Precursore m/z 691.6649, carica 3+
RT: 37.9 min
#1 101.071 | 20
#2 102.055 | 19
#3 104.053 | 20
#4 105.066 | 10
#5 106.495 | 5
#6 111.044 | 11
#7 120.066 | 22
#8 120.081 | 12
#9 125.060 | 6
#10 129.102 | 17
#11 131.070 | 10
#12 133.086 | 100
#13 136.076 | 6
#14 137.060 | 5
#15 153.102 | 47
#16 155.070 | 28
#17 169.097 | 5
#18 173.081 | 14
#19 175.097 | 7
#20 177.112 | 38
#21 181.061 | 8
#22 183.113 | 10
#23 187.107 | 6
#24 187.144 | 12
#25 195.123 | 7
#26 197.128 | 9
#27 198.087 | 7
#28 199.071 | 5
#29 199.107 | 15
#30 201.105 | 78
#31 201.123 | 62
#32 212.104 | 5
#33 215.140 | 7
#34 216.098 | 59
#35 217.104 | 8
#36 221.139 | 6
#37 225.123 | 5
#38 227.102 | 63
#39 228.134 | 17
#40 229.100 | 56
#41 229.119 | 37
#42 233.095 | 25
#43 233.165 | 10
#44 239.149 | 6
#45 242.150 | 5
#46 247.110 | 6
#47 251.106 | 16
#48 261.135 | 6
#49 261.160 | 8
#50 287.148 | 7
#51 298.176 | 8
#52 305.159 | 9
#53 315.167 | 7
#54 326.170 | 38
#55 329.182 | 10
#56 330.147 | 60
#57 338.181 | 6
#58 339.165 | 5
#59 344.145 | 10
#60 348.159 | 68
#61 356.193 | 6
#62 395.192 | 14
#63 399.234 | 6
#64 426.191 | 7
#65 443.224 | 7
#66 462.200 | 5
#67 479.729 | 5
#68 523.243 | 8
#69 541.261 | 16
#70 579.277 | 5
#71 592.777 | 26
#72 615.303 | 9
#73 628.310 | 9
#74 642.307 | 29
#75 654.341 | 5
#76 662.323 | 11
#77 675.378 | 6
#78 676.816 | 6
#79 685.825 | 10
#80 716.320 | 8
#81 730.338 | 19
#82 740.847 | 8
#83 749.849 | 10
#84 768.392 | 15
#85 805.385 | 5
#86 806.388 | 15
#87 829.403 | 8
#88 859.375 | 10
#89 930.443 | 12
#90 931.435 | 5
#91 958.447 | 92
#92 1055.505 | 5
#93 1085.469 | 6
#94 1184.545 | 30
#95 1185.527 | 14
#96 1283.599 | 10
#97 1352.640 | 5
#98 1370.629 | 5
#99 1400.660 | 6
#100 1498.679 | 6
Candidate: VEDTDRLEPEVSQLNPMT
ID confidence: near certain
PTMs: none
Molecular formula: C86H141N23O34S
Monoisotopic mass: 2071.9732 Da
Intensity explained: 44%
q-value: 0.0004
Taxon: Salmo salar
Neutral mass: 2071.973 Da
Peptide ends: one end was not made by the enzyme
Order taken from the database: V1-E2, T4-R6
Matched peaks:
ion	m/z
b8	958.447
y3	348.159
a2	201.123
y3-H2O	330.147
int PEV	326.170
b2	229.119
b10	1184.545
b11 2+	642.307
b10 2+	592.777
y2-H2O	233.095
y1	120.066
imm(Q)	101.071
imm(M)	104.053
y1-H2O	102.055
int PEVSQ	541.261
y2	251.106
b14 2+	806.388
b12 2+	685.825
int SQL	329.182
b3	344.145
b11	1283.599
b13 2+	749.849
b6	716.320
b13-H2O 2+	740.847
b7	829.403
int SQLN	443.224
int VSQ	315.167
b12-H2O 2+	676.816
int QLN	356.193
int RLE	399.234
b13	1498.679
y4	462.200
b8 2+	479.729
b9	1055.505
int PEVSQL	654.341
b12-H2O	1352.640
b12	1370.629

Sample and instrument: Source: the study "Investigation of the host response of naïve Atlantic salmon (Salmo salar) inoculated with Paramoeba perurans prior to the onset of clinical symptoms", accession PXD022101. Species of origin: Salmo salar. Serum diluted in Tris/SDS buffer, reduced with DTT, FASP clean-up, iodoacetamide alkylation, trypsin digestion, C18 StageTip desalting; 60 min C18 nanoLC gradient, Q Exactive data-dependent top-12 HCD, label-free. For digestion, trypsin was used. Measured on Q Exactive (HCD).